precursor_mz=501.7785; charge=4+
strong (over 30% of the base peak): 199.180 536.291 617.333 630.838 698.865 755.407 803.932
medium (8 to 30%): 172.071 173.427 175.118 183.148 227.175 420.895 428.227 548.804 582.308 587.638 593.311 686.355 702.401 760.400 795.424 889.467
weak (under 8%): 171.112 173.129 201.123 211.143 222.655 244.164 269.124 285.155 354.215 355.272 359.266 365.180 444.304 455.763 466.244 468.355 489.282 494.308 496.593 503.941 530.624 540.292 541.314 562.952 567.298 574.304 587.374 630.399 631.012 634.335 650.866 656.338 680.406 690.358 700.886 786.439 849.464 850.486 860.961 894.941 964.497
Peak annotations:
175.118 → y1
444.304 → y3
222.655 → y3++
455.763 → y7++
548.804 → y8++
617.333 → y9++
698.865 → y10++
466.244 → y10+++
755.407 → y11++
503.941 → y11+++
803.932 → y12++
536.291 → y12+++
860.961 → y13++
574.304 → y13+++
889.467 → y14++
593.311 → y14+++
631.012 → y15+++
227.175 → b2
540.292 → y8-NH3++
690.358 → y10-NH3++
795.424 → y12-NH3++
582.308 → b10-H2O++
199.180 → a2
171.112 → int(IG)
172.071 → int(GN)
183.148 → int(PL-CO)
211.143 → int(PL)
269.124 → int(GNP)
285.155 → int(IGN)
Matches:
1. LIGNPLYHWSHLELRR 99%
Theoretical neutral mass: 2003.0853 Da
Precursor mass error: -0.2 ppm
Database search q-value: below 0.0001
Measured neutral mass: 2003.085 Da
Order taken from the database: S10-E13, L14-R15

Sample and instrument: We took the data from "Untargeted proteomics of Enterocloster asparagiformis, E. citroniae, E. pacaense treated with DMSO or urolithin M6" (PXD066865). Experimental condition: material: cell lysate; treatment: vehicle (DMSO); time: 4 h. Cleavage enzyme: trypsin. The instrument in this experiment was Orbitrap Fusion.